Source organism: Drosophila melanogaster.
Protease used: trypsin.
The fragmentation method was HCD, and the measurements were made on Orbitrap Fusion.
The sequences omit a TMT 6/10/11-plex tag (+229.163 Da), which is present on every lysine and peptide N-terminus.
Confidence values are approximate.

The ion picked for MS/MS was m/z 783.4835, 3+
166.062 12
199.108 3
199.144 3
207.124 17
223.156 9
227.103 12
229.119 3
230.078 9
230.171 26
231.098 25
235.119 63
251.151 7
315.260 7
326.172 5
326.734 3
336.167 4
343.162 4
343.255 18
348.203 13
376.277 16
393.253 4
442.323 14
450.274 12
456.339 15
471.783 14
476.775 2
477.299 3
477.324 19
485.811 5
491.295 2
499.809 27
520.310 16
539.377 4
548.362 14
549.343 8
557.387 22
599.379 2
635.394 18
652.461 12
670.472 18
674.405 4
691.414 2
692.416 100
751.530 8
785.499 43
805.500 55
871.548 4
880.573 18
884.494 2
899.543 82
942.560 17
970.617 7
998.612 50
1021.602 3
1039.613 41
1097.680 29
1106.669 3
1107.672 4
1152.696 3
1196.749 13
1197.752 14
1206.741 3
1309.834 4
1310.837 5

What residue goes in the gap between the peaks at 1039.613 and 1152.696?
The interval measures 113.083 and matches leucine or isoleucine (L/I), residue mass 113.084.

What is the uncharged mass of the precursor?
2347.429 Da, where the mass equals 3 times (m/z − 1.00728).

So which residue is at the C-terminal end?
Lysine, i.e. K.

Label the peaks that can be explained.
199.144 = VV internal, 207.124 = PH-CO internal, 223.156 = HI-CO internal, 229.119 = LD internal, 230.078 = DN internal, 230.171 = cleaved tag, 235.119 = PH internal, 251.151 = HI internal, 315.260 = a_1, 343.162 = LDN internal, 343.255 = b_1, 348.203 = LPH internal, 376.277 = y_1, 456.339 = b_2, 471.783 = y_7++, 477.324 = y_2, 520.310 = y_8++, 539.377 = b_3-H2O, 548.362 = y_3, 557.387 = b_3, 635.394 = y_4, 652.461 = b_4-H2O, 670.472 = b_4, 674.405 = y_5-H2O, 692.416 = y_5, 785.499 = b_5, 805.500 = y_6, 871.548 = a_6, 899.543 = b_6, 942.560 = y_7, 970.617 = a_7, 998.612 = b_7, 1021.602 = y_8-H2O, 1039.613 = y_8, 1097.680 = b_8, 1152.696 = y_9, 1196.749 = b_9, 1197.752 = b_9 isotope, 1309.834 = b_10, 1310.837 = b_10 isotope

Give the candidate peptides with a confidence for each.
LLTLDNVVVLPHIGSATK
Estimated confidence: 99%
Next best: none close